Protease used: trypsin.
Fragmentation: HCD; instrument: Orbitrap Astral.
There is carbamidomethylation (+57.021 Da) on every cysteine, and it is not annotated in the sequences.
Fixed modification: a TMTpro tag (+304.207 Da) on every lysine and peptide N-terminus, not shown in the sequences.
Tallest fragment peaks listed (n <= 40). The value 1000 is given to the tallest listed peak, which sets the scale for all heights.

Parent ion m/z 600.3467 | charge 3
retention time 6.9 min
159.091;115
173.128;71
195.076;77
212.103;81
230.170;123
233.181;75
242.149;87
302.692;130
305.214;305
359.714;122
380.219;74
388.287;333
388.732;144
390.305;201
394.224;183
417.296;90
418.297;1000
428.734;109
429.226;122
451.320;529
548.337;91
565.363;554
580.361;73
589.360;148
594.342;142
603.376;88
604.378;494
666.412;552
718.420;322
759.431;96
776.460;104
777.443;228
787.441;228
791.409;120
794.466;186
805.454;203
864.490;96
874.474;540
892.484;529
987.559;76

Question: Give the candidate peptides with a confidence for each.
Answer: IWNSSLQTNK
Confidence: 0.99
Not ruled out: -

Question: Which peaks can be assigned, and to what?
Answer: 159.091: imm. W, 242.149: int LQ, 305.214: intact tag, 388.732: y(4)-H2O^2, 390.305: a(1), 418.297: b(1), 451.320: y(1), 548.337: y(2)-NH3, 565.363: y(2), 594.342: precursor-H2O^3, 604.378: b(2), 666.412: y(3), 718.420: b(3), 776.460: y(4)-H2O, 777.443: y(4)-NH3, 787.441: b(4)-H2O, 794.466: y(4), 805.454: b(4), 864.490: a(5), 874.474: b(5)-H2O, 892.484: b(5), 987.559: b(6)-H2O

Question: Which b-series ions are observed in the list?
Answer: b1, b2, b3, b4 and b5.

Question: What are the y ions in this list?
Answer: y1, y2, y3 and y4.

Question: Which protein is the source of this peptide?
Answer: Carnitine O-acetyltransferase (CRAT, P43155), residues 236 to 245.

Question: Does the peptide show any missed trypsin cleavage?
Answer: Count: 0.